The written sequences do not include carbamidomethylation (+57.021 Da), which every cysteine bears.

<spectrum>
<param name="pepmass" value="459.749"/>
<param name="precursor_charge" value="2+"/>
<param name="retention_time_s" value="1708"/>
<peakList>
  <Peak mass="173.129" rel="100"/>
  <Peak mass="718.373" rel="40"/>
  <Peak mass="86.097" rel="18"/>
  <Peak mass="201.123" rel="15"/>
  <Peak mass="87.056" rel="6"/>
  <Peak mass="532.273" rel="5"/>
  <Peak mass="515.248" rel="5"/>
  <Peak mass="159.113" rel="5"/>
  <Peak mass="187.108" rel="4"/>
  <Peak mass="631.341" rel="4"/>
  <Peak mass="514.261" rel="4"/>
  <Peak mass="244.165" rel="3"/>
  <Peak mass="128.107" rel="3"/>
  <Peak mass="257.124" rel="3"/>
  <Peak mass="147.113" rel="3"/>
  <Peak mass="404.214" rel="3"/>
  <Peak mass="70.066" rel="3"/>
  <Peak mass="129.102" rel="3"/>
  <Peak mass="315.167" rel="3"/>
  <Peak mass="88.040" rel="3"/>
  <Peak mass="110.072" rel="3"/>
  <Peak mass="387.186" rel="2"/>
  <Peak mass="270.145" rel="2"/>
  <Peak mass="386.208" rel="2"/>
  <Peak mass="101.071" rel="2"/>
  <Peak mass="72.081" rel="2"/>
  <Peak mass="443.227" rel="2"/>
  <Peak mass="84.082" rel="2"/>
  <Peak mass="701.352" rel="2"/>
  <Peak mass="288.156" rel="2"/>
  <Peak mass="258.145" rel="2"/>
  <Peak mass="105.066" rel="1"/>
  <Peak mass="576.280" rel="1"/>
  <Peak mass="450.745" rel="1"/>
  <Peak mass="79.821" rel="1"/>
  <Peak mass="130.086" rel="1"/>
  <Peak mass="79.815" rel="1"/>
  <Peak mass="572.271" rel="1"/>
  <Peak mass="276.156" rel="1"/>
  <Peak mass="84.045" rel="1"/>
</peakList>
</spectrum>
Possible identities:
1. SISVQQEK 99%
Modifications: none; Formula: C38H67N11O15; Intensity explained: 90%; Bond coverage: 6 of 7; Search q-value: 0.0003; Source protein: ATP synthase peripheral stalk subunit b, mitochondrial (Atp5pb, Q9CQQ7); Residues: 226-233; Measured neutral mass: 917.483 Da
Fragment matches: y_1 +K (147.113); y_2 +E (276.156); y_3 +Q (404.214); y_4 +Q (532.273); y_5 +V (631.341); y_6 +S (718.373); b_2 +SI (201.123); b_3 +S (288.156); y_1-H2O (129.102); y_1-NH3 (130.086); y_2-H2O (258.145); y_3-H2O (386.208); y_3-NH3 (387.186); y_4-H2O (514.261); y_4-NH3 (515.248); y_6-NH3 (701.352); b_3-H2O (270.145); a_2 (173.129); precursor-H2O²⁺ (450.745); int SV-CO (159.113); int SV (187.108); int QQ (257.124); int SVQ (315.167); int SVQQ (443.227); Imm-V (72.081); Imm-E-H2O (84.045); Imm-K-NH3 (84.082); Imm-L/I (86.097); Imm-Q (101.071)

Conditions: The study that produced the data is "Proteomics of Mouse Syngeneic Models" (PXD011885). The sample originates from Mus musculus. Peptides were generated by digestion with trypsin. Spectra from Q Exactive, fragmentation method HCD.